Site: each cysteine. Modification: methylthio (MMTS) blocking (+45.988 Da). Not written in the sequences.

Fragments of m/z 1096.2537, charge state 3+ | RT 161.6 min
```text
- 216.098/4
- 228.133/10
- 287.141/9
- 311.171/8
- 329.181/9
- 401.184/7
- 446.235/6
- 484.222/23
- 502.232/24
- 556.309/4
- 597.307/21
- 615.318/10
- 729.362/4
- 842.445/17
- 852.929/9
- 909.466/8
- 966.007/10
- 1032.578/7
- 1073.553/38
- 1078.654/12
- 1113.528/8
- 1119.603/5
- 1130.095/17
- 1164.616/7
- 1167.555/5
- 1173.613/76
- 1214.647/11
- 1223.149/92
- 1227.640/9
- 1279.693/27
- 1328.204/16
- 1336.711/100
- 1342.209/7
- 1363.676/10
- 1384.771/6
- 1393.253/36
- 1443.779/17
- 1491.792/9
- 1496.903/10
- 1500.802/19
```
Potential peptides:
* [Acetyl]-MINTINIVSLSQLLNNIHLSQSHIDEAAR [probable, 90%]
Modifications: acetylation on the N-terminus
Monoisotopic mass: 3285.7140 Da
Precursor error: +7.7 ppm
Matched intensity: 91%
Backbone bonds with an ion: 15 of 28
Source protein: CID domain-containing protein (POCTA_138.1.T0330248, A0A8S1U3Z6)
Neutral mass: 3285.739 Da
Fragment ions:
y4+: 446.24
y10+: 1113.53
y12+ +HL: 1363.68
y15++ +NNI: 852.93
y16++ +L: 909.47
y17++ +L: 966.01
y19++ +SQ: 1073.55
y20++ +L: 1130.10
y21++ +S: 1173.61
y22++ +V: 1223.15
y23++ +I: 1279.69
y24++ +N: 1336.71
y25++ +I: 1393.25
y26++ +T: 1443.78
y27++ +N: 1500.80
b2+ +[Acetyl]-MI: 287.14
b3+ +N: 401.18
b4+ +T: 502.23
b5+ +I: 615.32
b6+ +N: 729.36
b7+ +I: 842.45
y21-H2O++: 1164.62
y22-NH3++: 1214.65
y24-NH3++: 1328.20
y27-H2O++: 1491.79
b4-H2O+: 484.22
b5-H2O+: 597.31
int. NT: 216.10
int. IN: 228.13
int. INT-H2O: 311.17
int. INT: 329.18

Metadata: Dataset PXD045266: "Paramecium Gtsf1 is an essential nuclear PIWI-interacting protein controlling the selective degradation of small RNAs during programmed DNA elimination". The analysed material came from Paramecium triaurelia. Conditions of this sample: strain: 51; material: whole cells; time: about 1.5 h before onset of autogamy; extract: anti-FLAG immunoprecipitation. The proteins had been digested by trypsin. Recorded on LTQ Orbitrap Elite.